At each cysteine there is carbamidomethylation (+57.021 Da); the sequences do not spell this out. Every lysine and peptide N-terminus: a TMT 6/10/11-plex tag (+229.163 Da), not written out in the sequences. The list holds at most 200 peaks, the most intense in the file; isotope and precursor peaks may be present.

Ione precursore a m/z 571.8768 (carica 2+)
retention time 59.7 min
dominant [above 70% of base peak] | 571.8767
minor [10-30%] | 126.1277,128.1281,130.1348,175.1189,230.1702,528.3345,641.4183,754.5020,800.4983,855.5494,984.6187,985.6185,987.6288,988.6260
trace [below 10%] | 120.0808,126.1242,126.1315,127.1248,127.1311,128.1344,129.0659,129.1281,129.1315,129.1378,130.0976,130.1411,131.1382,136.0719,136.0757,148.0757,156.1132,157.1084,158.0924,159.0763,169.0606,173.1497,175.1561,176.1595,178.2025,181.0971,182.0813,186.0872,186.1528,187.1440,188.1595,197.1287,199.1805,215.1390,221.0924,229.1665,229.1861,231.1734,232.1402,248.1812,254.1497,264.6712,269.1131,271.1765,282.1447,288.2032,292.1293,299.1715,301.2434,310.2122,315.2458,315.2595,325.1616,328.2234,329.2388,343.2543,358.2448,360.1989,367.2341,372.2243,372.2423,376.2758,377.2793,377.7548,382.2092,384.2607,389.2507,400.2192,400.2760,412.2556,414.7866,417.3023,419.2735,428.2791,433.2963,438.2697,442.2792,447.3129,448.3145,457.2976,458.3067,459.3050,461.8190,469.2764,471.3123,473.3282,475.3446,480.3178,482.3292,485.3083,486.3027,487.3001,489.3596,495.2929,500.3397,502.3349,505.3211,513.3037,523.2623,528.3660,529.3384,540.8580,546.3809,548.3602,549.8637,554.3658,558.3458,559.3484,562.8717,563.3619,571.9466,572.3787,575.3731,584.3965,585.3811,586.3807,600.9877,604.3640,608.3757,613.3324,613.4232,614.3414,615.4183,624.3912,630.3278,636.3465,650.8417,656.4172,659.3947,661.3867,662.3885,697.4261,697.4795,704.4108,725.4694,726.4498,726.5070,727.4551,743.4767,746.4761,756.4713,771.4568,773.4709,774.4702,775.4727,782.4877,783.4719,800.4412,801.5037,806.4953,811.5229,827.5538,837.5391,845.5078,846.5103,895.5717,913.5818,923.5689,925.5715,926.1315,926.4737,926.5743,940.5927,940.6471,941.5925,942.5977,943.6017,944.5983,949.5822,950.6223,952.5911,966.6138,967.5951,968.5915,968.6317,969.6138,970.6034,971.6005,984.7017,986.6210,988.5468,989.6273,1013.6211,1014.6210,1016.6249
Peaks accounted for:
126.12 reporter ion
126.13 reporter ion
126.13 reporter ion
127.12 reporter ion
127.13 reporter ion
128.13 reporter ion
128.13 reporter ion
129.13 reporter ion
129.13 reporter ion
129.14 reporter ion
130.13 reporter ion
130.14 reporter ion
131.14 reporter ion
157.11 y1-H2O+
158.09 y1-NH3+
175.12 y1+
186.09 int GQ
187.14 int IT-CO
197.13 int IT-H2O
215.14 int IT
230.17 intact tag
231.17 intact tag isotope
271.18 y2-NH3+
288.20 y2+
299.17 int GQI
310.21 int IIT-H2O
315.26 a1+
328.22 int IIT
343.25 b1+
372.22 y3-NH3+
372.24 y6++
389.25 y3+
400.28 b2+
412.26 int GQII
485.31 y4-NH3+
500.34 a3+
502.33 y4+
528.33 b3+
529.34 b3+ isotope
562.87 precursor-H2O++
563.36 precursor-NH3++
571.88 precursor++
572.38 precursor++ isotope
613.42 a4+
615.42 y5+
624.39 b4-NH3+
641.42 b4+
725.47 y6-H2O+
726.45 y6-NH3+
726.51 a5+
743.48 y6+
754.50 b5+
782.49 y7-H2O+
783.47 y7-NH3+
800.50 y7+
801.50 y7+ isotope
827.55 a6+
837.54 b6-H2O+
855.55 b6+
950.62 b7-H2O+
968.63 b7+
Potential peptides:
* IGQIITIR, confident
Molecular formula: C49[13C]4H96N13[15N]O13
Monoisotopic mass: 1141.7386 Da
Precursor mass error: +0.4 ppm
Intensity explained: 65%
Observed mass: 1141.739 Da
Stretches of unproven order: none

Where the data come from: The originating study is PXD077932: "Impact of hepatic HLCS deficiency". The sample is from Mus musculus. Sample details: run type: fraction series; material: liver; genotype: Hlcs floxed; time: 24 h fasted; tmt mix: eGFP-injected control and iCre-injected Hlcs liver knockout; fraction: 11. Digest: trypsin. Note that the data were acquired on Orbitrap Fusion Lumos with HCD fragmentation.